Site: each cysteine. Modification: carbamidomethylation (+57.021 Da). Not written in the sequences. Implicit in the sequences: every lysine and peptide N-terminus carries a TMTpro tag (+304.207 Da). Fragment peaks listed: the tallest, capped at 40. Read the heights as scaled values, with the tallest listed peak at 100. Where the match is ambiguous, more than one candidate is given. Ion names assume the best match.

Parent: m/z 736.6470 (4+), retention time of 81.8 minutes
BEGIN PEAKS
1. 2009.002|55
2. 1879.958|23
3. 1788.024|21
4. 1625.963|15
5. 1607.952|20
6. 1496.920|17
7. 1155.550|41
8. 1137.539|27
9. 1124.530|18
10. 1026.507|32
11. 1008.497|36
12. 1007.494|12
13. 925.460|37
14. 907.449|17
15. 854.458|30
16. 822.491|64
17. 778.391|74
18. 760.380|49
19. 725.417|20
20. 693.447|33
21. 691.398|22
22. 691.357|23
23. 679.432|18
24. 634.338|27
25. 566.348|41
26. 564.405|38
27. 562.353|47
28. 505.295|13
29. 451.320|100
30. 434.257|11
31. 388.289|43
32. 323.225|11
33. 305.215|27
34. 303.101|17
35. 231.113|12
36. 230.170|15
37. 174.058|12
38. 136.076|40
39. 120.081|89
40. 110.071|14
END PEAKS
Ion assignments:
120.081,imm. F
136.076,imm. Y
305.215,intact tag
434.257,b1
451.320,y1
505.295,b2
562.353,internal EK
564.405,y2
634.338,b3
691.357,b4
691.398,internal EKE
693.447,y3
725.417,internal YEK
760.380,b5-H2O
778.391,b5
822.491,y4
854.458,internal EYEK
907.449,b6-H2O
925.460,b6
1008.497,b7-H2O
1026.507,b7
1137.539,b8-H2O
1155.550,b8
1496.920,y7
1607.952,y8-H2O
1625.963,y8
1879.958,b11
2009.002,b12
Likeliest peptide: EAEGSFTEYEKEIEELK - 99%
Monoisotopic mass: 2942.5582 Da | Mass error: +0.2 ppm | Bond coverage: 16 of 16 | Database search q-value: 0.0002 | Species: Rattus norvegicus | Neutral mass: 2942.559 Da

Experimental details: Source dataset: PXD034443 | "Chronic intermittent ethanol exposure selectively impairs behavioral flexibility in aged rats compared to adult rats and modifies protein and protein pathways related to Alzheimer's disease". In terms of species, the sample is from Rattus norvegicus. Recorded for this sample: material: hippocampus; time: young adult (8 weeks old at start); tmt mix: ethanol gavage and water gavage rats; fraction: 13. The proteins were cleaved with trypsin. MS instrument: Q Exactive HF.